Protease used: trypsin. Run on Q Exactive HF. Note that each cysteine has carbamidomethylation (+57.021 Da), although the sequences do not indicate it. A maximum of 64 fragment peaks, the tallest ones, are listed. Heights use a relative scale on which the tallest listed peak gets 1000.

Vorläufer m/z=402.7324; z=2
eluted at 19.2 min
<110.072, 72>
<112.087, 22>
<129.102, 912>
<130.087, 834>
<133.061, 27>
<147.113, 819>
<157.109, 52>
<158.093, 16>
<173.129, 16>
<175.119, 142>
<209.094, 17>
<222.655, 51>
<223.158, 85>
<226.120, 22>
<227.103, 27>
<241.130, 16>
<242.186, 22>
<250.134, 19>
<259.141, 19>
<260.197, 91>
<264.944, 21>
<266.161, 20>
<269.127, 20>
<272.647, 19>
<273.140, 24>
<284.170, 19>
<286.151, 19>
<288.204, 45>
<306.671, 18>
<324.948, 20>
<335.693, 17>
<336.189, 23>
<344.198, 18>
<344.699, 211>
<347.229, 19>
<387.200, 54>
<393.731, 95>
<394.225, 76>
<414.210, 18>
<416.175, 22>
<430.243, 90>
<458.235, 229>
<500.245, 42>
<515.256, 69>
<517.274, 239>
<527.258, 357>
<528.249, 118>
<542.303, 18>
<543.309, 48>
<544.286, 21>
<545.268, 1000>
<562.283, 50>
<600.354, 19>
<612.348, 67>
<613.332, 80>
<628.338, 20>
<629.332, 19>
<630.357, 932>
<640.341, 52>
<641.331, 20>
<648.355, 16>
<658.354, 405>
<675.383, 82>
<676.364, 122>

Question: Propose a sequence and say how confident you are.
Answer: RETASLK - 99%

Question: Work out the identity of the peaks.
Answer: imm. R-NH3 = 112.087, y1-H2O = 129.102, y1-NH3 = 130.087, y1 = 147.113, y2-H2O = 242.186, y2 = 260.197, b2-NH3 = 269.127, b5^2+ = 273.140, b2 = 286.151, y3 = 347.229, b3 = 387.200, parent-H2O^2+ = 393.731, a4 = 430.243, b4 = 458.235, a5 = 517.274, b5-H2O = 527.258, b5 = 545.268, a6 = 630.357, b6-H2O = 640.341, b6-NH3 = 641.331, y6 = 648.355, b6 = 658.354